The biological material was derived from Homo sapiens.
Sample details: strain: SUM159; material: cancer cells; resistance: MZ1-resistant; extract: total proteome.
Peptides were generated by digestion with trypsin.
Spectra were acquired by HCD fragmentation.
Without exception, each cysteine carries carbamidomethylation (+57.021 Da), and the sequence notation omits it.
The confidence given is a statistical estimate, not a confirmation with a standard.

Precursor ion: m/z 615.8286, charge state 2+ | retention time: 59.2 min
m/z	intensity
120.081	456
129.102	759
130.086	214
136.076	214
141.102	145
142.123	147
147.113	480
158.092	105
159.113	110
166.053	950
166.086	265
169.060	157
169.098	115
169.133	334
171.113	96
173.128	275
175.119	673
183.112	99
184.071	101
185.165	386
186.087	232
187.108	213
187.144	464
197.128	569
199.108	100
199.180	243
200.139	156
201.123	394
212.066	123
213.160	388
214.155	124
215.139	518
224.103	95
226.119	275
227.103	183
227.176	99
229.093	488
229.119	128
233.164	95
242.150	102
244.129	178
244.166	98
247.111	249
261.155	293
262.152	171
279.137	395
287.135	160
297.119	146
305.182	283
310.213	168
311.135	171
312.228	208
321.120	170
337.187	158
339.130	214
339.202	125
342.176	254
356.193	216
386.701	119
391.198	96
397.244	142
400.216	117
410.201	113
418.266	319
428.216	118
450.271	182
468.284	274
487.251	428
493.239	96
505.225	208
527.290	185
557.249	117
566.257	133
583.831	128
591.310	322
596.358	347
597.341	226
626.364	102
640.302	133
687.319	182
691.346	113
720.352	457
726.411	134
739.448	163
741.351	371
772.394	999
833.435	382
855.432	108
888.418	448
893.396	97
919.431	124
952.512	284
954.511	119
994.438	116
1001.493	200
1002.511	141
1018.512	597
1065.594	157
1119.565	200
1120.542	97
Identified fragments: 158.09 y1-NH3, 175.12 y1, 185.17 a2, 213.16 b2, 312.23 b3, 386.70 y8^2, 391.20 y3, 487.25 y4-NH3, 583.83 p-CH4SO^2, 772.39 y8, 855.43 y9-CH4SO, 919.43 y9
Rank 1: IVVM[+15.9949]PGGGITDR
Estimated confidence: probable
Not ruled out: -
Modified residues: oxidation on M4; Elemental formula: C52H91N15O17S; Monoisotopic mass: 1229.6438 Da; Mass error: -0.9 ppm; Explained intensity: 16%; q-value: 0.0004; Measured neutral mass: 1229.643 Da; Order not fixed by the main ion series: I1-V2, P5-I9, T10-D11